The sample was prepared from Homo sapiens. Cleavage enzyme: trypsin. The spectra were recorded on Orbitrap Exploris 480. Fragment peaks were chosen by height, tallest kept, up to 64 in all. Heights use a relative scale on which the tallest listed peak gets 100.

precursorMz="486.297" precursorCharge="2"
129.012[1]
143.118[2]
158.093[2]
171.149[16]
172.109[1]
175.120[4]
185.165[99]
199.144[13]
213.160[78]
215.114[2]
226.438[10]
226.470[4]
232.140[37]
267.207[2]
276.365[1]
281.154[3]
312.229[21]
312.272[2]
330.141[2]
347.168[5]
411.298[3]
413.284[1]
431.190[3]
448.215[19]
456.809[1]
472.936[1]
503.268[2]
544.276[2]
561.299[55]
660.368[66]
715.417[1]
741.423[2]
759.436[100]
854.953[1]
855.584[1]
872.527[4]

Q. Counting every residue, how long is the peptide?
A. Residues: 9.

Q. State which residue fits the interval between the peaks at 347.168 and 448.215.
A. Observed 101.047, residue mass 101.048, matched to threonine (T).

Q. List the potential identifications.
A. VIVVITDGR
Match confidence: 0.99
Alternative assignments: -

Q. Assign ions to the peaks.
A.
* 175.120 = y1
* 232.140 = y2
* 347.168 = y3
* 448.215 = y4
* 561.299 = y5
* 281.154 = y5 2+
* 660.368 = y6
* 759.436 = y7
* 872.527 = y8
* 213.160 = b2
* 312.229 = b3
* 411.298 = b4
* 158.093 = y1-NH3
* 215.114 = y2-NH3
* 330.141 = y3-NH3
* 431.190 = y4-NH3
* 544.276 = y5-NH3
* 741.423 = y7-H2O
* 185.165 = a2
* 171.149 = int. VV-CO
* 199.144 = int. VV

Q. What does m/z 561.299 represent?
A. m/z 561.299 is labelled y5, which refers to the last 5 residues (ITDGR), charge 1+.

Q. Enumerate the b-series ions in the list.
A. b2, b3 and b4.